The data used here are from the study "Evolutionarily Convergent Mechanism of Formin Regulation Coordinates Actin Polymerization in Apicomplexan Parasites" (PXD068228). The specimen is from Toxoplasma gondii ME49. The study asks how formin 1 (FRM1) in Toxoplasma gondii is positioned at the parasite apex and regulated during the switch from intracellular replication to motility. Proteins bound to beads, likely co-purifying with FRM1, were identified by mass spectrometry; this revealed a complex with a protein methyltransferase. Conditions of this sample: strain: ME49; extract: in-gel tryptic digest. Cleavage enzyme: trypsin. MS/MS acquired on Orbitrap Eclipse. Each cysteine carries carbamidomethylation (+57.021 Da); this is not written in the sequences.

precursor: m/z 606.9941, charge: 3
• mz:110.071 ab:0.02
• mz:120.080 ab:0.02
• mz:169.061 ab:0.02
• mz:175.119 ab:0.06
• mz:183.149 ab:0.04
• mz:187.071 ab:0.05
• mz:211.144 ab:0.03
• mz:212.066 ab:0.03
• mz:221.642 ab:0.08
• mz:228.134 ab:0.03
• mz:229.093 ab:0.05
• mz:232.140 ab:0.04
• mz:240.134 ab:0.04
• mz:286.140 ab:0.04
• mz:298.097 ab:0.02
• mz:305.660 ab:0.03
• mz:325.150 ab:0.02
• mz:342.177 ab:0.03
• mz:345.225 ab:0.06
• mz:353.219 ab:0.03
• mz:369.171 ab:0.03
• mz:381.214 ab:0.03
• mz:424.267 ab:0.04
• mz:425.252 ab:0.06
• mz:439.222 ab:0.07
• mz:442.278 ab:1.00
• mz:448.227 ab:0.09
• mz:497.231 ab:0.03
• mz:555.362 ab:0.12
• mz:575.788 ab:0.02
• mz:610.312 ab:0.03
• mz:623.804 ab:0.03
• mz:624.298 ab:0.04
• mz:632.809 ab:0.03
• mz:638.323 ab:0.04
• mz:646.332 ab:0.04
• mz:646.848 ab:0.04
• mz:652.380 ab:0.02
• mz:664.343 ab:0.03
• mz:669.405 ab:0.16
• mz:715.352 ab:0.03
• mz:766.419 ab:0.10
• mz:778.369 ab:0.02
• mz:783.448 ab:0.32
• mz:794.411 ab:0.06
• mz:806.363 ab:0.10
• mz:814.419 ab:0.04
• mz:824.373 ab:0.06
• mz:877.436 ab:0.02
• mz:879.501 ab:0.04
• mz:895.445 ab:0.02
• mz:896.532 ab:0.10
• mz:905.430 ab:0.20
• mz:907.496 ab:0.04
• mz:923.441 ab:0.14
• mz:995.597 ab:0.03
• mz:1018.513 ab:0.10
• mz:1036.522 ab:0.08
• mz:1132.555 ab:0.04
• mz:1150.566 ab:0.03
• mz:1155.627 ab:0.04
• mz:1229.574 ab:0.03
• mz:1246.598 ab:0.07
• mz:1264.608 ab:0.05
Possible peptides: {"EGVLQHCVINNLPLGR": "almost certain"}
Mods: only the fixed ones | Share of listed intensity explained: 85% | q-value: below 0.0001 | Taxon: Toxoplasma gondii | Order not shown by the fragments: E1-G2, L4-Q5
Labelled peaks:
m/z 110.071: immonium H
m/z 169.061: b2-H2O
m/z 175.119: y1
m/z 183.149: int(LP-CO)
m/z 187.071: b2
m/z 211.144: int(LP)
m/z 221.642: y4^2
m/z 228.134: int(IN)
m/z 229.093: int(NN)
m/z 232.140: y2
m/z 286.140: b3
m/z 298.097: int(HC)
m/z 342.177: int(INN)
m/z 345.225: y3
m/z 381.214: b4-H2O
m/z 424.267: y4-H2O
m/z 425.252: y4-NH3
m/z 442.278: y4
m/z 555.362: y5
m/z 575.788: b10^2
m/z 623.804: b11-H2O^2
m/z 624.298: b11-NH3^2
m/z 632.809: b11^2
m/z 646.332: b6-H2O
m/z 646.848: y11^2
m/z 652.380: y6-NH3
m/z 664.343: b6
m/z 669.405: y6
m/z 766.419: y7-NH3
m/z 783.448: y7
m/z 806.363: b7-H2O
m/z 814.419: b15-NH3^2
m/z 824.373: b7
m/z 879.501: y8-NH3
m/z 895.445: a8
m/z 896.532: y8
m/z 905.430: b8-H2O
m/z 923.441: b8
m/z 995.597: y9
m/z 1018.513: b9-H2O
m/z 1036.522: b9
m/z 1132.555: b10-H2O
m/z 1150.566: b10
m/z 1155.627: y10
m/z 1246.598: b11-H2O
m/z 1264.608: b11